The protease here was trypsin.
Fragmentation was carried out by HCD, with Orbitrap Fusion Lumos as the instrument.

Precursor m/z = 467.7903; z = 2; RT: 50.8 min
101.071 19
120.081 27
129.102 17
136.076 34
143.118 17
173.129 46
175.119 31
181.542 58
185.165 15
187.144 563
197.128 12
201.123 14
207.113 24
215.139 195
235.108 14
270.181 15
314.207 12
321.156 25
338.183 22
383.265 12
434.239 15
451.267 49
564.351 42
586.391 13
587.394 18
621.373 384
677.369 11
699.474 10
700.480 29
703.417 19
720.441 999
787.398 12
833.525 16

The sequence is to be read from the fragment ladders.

The precursor ion (m/z 467.7903, charge 2+) has a neutral mass of 933.566 Da.

y-ion series, C-terminus onward, starting at 19.018 (water plus a proton):
y1 175.119: +156.101 = R
y2 338.183: +163.064 = Y
y3 451.267: +113.084 = L/I
y4 564.351: +113.084 = L/I
y5 621.373: +57.022 = G
y6 720.441: +99.068 = V
y7 833.525: +113.084 = L/I
From the last y ion up to MH+: 101.05 = T

The b ions, taken from the N-terminus, build up from a proton (1.007):
b2 215.139: +214.132 = a gap (could be L/I + T, in either order)
b3 314.207: +99.068 = V

Match = TIVGLLYR, mass (calc.) = 933.565 Da. The ladders do not distinguish L from I.

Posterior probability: 0.99
Peak assignments: 175.119 -> y1, 338.183 -> y2, 451.267 -> y3, 564.351 -> y4, 621.373 -> y5, 720.441 -> y6, 833.525 -> y7, 215.139 -> b2, 314.207 -> b3, 321.156 -> y2-17, 434.239 -> y3-17, 703.417 -> y6-17, 197.128 -> b2-18, 187.144 -> a2, 270.181 -> int IVG, 383.265 -> int IVGL, 136.076 -> immonium Y